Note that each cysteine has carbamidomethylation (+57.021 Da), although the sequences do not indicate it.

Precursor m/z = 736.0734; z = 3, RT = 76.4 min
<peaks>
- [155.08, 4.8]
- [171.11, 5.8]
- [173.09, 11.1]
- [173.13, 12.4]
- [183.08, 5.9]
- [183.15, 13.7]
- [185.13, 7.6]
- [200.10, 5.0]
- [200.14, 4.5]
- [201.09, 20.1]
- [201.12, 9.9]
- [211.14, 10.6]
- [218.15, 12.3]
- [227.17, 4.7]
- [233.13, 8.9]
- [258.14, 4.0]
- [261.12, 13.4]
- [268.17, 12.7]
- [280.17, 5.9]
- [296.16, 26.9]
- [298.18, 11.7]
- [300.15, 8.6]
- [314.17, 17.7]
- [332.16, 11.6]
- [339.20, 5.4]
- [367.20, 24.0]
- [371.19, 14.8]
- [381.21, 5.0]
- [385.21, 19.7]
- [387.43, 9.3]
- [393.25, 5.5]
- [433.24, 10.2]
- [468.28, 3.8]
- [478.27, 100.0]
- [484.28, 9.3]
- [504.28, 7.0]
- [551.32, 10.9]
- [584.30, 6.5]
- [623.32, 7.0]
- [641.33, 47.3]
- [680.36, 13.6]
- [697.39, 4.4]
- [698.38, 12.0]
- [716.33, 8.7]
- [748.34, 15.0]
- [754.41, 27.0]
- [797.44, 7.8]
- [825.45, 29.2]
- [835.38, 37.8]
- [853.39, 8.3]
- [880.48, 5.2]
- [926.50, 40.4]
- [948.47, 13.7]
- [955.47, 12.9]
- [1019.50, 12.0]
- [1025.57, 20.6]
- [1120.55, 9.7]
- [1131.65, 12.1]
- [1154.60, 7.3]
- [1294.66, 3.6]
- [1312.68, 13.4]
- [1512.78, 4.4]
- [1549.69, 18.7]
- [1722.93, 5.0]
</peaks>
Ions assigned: 218.15: y2+ +AK | 381.21: y3+ +Y | 478.27: y4+ +P | 641.33: y5+ +Y | 754.41: y6+ +L | 825.45: y7+ +A | 926.50: y8+ +T | 1025.57: y9+ +V | 1154.60: y10+ +E | 1312.68: y12+ +GT | 1722.93: y16+ | 201.09: b2+ +EA | 314.17: b3+ +I | 385.21: b4+ +A | 484.28: b5+ +V | 200.14: y2-H2O+ | 201.12: y2-NH3+ | 504.28: y9-H2O++ | 1294.66: y12-H2O+ | 183.08: b2-H2O+ | 296.16: b3-H2O+ | 367.20: b4-H2O+ | 173.09: a2+ | 171.11: AV internal | 183.15: PL-CO internal | 185.13: AI internal | 211.14: PL internal | 233.13: YP-CO internal | 258.14: SLG internal | 261.12: YP internal | 268.17: AVP internal | 280.17: PLS-H2O internal | 298.18: PLS internal | 332.16: PYA internal | 468.28: PLSLG internal
Call: EAIAVPLSLGTEVTALYPYAK, probability 99%
PTMs: none
Elemental formula: C103H164N22O31
Theoretical neutral mass: 2205.1933 Da
Matched intensity: 66%
Cleavages seen: 14 of 20
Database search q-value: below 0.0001
From protein: Cyclodeaminase/cyclohydrolase family protein (FUT82_13480, A0AAE6IVW3)
Protein positions: 113-133

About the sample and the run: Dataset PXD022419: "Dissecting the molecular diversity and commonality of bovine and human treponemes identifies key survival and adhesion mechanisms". Sample conditions: organism: Treponema phagedenis; material: cell pellet. Proteins were digested with trypsin. Which instrument? Q Exactive.